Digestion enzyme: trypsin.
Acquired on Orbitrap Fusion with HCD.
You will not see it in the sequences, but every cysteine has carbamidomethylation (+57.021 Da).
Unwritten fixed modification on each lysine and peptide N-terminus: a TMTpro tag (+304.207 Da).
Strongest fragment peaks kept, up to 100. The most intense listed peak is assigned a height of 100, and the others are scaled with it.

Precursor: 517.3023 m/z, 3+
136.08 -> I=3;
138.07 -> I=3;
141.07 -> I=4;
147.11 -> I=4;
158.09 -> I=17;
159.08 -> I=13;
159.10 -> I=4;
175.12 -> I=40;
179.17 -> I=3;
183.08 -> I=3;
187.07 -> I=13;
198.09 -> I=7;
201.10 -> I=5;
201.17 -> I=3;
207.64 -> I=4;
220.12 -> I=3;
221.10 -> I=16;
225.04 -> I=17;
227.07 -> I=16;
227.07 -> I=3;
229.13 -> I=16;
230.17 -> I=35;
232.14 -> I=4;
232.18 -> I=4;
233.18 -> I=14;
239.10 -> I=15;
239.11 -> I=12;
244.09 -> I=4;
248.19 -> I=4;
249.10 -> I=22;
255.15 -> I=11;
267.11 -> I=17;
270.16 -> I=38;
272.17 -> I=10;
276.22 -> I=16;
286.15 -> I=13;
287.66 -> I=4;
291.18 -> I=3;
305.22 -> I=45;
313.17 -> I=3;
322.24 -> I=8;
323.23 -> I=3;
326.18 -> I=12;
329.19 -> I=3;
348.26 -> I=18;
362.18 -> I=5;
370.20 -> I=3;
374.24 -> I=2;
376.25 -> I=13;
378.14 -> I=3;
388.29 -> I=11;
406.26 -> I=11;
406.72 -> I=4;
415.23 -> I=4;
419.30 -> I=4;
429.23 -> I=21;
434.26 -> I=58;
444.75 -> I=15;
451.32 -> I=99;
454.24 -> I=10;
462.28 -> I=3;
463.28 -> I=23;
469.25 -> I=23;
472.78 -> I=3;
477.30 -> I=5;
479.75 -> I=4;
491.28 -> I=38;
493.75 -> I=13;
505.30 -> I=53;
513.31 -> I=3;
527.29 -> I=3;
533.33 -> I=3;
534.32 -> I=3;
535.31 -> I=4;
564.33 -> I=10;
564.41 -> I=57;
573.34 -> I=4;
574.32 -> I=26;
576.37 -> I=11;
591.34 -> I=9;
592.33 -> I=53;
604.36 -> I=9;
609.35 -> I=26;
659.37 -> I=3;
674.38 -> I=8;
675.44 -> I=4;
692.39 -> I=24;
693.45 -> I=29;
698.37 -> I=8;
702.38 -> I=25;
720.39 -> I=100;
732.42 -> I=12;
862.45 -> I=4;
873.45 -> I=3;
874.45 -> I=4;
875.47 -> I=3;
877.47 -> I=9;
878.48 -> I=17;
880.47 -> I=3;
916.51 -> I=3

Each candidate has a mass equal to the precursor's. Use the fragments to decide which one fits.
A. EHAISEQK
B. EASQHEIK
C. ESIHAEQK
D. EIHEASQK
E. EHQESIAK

B, that is, EASQHEIK.

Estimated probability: 99%
Identified fragments:
- 305.22: whole tag
- 406.26: a1
- 429.23: b5²⁺
- 434.26: b1
- 451.32: y1
- 477.30: a2
- 493.75: b6²⁺
- 505.30: b2
- 564.33: a3
- 564.41: y2
- 574.32: b3-H2O
- 592.33: b3
- 675.44: y3-H2O
- 692.39: a4
- 693.45: y3
- 702.38: b4-H2O
- 720.39: b4